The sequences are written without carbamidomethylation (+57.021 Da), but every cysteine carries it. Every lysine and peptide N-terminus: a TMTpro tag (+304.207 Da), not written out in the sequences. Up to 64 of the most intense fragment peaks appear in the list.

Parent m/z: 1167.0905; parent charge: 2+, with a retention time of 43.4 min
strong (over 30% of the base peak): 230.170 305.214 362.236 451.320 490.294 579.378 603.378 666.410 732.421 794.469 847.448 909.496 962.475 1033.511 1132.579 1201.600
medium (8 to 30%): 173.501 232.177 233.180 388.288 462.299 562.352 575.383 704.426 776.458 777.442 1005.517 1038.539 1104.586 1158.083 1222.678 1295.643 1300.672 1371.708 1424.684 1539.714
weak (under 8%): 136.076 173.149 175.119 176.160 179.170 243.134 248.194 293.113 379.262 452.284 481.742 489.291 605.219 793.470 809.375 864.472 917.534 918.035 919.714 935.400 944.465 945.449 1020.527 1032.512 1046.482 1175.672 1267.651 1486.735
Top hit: GQLEDDAVYEDQSQK, probability 99%
Calculated monoisotopic mass: 2332.1680 Da | Mass error: -0.7 ppm | Matched intensity: 83% | Bond coverage: 14 of 14 | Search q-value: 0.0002 | Observed mass: 2332.166 Da | Order not shown by the fragments: none
Matched peaks:
m/z 451.320: y1
m/z 962.475: b6
m/z 490.294: b2
m/z 1033.511: b7
m/z 666.410: y3
m/z 794.469: y4
m/z 847.448: b5
m/z 362.236: b1
m/z 1132.579: b8
m/z 305.214: intact tag
m/z 1201.600: y7
m/z 603.378: b3
m/z 732.421: b4
m/z 909.496: y5
m/z 579.378: y2
m/z 777.442: y4-17
m/z 462.299: a2
m/z 575.383: a3
m/z 1038.539: y6
m/z 1539.714: b11
m/z 1295.643: b9
m/z 562.352: y2-17
m/z 1371.708: y9
m/z 704.426: a4
m/z 1104.586: a8
m/z 1424.684: b10
m/z 1005.517: a7
m/z 1158.083: precursor-18^2
m/z 776.458: y4-18
m/z 1300.672: y8
m/z 1267.651: a9
m/z 944.465: b6-18
m/z 136.076: imm Y
m/z 243.134: int(LE)
m/z 945.449: b6-17
m/z 1020.527: y6-18
m/z 1486.735: y10
m/z 293.113: int(YE)

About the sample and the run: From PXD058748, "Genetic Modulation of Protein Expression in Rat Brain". Species: Rattus norvegicus. Recorded for this sample: material: whole brain. The proteins were cleaved with trypsin. Fragment spectra were generated by HCD and measured on Orbitrap Fusion.